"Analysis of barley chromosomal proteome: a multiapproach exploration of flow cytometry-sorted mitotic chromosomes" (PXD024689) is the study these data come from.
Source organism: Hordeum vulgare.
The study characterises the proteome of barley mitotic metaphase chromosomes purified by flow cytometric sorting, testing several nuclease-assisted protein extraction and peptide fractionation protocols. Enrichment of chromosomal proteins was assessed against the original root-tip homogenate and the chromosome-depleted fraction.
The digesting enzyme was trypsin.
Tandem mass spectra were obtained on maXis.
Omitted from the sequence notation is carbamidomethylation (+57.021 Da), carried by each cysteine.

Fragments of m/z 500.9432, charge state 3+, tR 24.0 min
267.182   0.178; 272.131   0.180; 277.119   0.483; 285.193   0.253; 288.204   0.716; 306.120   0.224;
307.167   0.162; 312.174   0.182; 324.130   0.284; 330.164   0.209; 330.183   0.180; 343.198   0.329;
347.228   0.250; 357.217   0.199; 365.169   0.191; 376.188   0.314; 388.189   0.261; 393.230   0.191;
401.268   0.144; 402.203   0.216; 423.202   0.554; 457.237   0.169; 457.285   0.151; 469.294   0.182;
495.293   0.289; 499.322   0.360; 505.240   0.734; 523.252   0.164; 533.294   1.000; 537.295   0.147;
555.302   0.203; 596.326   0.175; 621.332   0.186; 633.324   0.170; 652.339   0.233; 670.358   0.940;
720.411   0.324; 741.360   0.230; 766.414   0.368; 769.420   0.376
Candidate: VKDLFEVHGEVTK
Conf.: good
Matched intensity: 39%
Backbone bonds with an ion: 5 of 12
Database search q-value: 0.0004
Observed mass: 1499.808 Da
Fragment assignments:
mz,ion
306.120,int(HGE-H2O)
324.130,int(HGE)
330.164,int(EVT)
343.198,b3+
347.228,y3+
376.188,int(DLF)
423.202,int(EVHG)
533.294,y5+
652.339,y6-H2O+
670.358,y6+
769.420,y7+